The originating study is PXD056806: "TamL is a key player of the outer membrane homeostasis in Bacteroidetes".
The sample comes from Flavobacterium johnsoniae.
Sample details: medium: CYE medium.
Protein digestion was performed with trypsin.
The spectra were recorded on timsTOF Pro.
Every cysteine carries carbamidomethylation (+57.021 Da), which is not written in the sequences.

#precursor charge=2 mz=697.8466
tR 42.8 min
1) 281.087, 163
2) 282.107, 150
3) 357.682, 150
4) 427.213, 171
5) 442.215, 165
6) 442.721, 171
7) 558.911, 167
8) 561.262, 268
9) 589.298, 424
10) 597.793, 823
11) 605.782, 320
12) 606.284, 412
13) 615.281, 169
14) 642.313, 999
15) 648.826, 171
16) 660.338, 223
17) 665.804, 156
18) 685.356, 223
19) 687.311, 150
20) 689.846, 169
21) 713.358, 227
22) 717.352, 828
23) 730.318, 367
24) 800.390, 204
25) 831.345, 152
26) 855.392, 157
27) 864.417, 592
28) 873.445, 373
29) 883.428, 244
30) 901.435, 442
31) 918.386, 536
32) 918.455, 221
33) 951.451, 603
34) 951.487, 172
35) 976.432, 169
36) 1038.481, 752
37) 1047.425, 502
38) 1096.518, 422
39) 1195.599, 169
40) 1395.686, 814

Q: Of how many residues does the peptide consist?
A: 14 residues.

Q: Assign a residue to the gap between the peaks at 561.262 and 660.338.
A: The two peaks differ by 99.076; this matches valine (V), residue mass 99.068.

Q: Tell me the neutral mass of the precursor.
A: The neutral mass is 1393.679 Da, from (m/z − 1.00728) × 2.

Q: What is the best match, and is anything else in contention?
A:
1. VTVGSSFGVEGAER [very strong]

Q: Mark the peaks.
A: 561.26 y(5) | 660.34 y(6) +V | 717.35 y(7) +G | 864.42 y(8) +F | 951.45 y(9) +S | 1038.48 y(10) +S | 597.79 y(12) 2+ +VG | 642.31 y(6)-H2O

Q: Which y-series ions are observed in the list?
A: y5, y6, y7, y8, y9, y10 and y12.